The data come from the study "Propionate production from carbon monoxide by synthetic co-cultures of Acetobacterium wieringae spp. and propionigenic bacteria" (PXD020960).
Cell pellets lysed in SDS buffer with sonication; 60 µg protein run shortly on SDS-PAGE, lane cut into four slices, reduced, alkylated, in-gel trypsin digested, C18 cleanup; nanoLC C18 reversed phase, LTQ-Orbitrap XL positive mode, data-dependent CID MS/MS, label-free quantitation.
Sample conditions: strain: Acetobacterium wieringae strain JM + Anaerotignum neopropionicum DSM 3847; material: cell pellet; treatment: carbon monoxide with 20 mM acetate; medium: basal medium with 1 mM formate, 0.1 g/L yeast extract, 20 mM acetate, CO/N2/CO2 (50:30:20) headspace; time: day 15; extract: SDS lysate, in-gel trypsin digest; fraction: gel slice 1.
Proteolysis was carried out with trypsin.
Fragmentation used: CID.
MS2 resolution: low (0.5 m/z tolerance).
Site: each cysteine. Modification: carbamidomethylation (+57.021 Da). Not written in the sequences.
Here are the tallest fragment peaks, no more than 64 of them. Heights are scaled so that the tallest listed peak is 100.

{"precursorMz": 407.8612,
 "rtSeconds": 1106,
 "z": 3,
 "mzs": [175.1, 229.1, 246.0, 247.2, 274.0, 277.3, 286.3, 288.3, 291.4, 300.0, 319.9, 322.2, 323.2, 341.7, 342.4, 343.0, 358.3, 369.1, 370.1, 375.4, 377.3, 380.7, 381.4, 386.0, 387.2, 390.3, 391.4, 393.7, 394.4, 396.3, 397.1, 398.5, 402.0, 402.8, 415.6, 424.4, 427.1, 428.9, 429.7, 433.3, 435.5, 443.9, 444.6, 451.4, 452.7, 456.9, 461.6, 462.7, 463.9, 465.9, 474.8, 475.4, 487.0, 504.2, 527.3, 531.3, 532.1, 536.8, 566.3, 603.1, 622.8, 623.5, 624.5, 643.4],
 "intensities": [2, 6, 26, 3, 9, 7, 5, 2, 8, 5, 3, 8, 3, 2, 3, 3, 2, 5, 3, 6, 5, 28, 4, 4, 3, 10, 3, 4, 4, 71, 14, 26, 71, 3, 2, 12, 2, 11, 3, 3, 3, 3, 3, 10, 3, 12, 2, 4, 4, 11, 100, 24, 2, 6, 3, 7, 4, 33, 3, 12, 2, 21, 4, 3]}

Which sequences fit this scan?
CLTSHGDYLR
ID confidence: high

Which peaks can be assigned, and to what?
mz,ion
288.3,y2
375.4,b3
380.7,y6(2+)
402.0,precursor-18(3+)
424.4,y7(2+)
451.4,y3
465.9,y8-18(2+)
474.8,y8(2+)
623.5,y5
624.5,y5 M+1